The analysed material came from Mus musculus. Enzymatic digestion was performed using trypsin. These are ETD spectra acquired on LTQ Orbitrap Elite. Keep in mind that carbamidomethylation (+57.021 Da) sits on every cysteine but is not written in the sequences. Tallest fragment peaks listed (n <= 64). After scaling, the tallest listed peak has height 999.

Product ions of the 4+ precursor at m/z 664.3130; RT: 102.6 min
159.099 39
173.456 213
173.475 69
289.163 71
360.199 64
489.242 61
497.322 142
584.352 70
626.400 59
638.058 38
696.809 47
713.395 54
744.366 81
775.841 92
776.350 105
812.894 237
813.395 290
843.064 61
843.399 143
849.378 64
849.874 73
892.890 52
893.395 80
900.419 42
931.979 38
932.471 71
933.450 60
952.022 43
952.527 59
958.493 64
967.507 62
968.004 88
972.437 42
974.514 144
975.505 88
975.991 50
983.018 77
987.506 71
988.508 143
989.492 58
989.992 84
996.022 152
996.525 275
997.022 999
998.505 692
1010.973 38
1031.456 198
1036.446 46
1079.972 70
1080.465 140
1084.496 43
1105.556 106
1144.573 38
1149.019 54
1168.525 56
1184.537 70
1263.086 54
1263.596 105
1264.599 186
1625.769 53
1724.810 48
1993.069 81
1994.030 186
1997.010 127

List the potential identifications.
* [Gln->pyro-Glu]-QVLRSEASSFSASHHMTYFEASAK - 0.99

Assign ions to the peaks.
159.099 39 n/a
173.456 213 n/a
173.475 69 n/a
289.163 71 z3+
360.199 64 z4+
489.242 61 z5+
497.322 142 c4+
584.352 70 c5+
626.400 59 n/a
638.058 38 n/a
696.809 47 z12++
713.395 54 c6+
744.366 81 c14++
775.841 92 z14++
776.350 105 n/a
812.894 237 c15++
813.395 290 c15++ isotope
843.064 61 z23+++
843.399 143 z23+++ isotope
849.378 64 z15++
849.874 73 z15++ isotope
892.890 52 z16++
893.395 80 z16++ isotope
900.419 42 z8+
931.979 38 n/a
932.471 71 n/a
933.450 60 n/a
952.022 43 n/a
952.527 59 n/a
958.493 64 c9+
967.507 62 n/a
968.004 88 n/a
972.437 42 n/a
974.514 144 n/a
975.505 88 n/a
975.991 50 n/a
983.018 77 n/a
987.506 71 n/a
988.508 143 n/a
989.492 58 n/a
989.992 84 n/a
996.022 152 n/a
996.525 275 n/a
997.022 999 n/a
998.505 692 n/a
1010.973 38 n/a
1031.456 198 z9+
1036.446 46 z19++
1079.972 70 z20++
1080.465 140 z20++ isotope
1084.496 43 n/a
1105.556 106 c10+
1144.573 38 n/a
1149.019 54 n/a
1168.525 56 z10+
1184.537 70 y10+
1263.086 54 c23++
1263.596 105 c23++ isotope
1264.599 186 n/a
1625.769 53 n/a
1724.810 48 n/a
1993.069 81 n/a
1994.030 186 n/a
1997.010 127 n/a

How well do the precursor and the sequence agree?
Using the theoretical m/z of 664.3131, one obtains an error of -0.1 ppm.

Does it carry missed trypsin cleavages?
The enzyme failed to cut after R4, giving a count of 1.

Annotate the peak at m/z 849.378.
Assignment for m/z 849.378: z15++, i.e. the last 15 residues (FSASHHMTYFEASAK), charge 2+.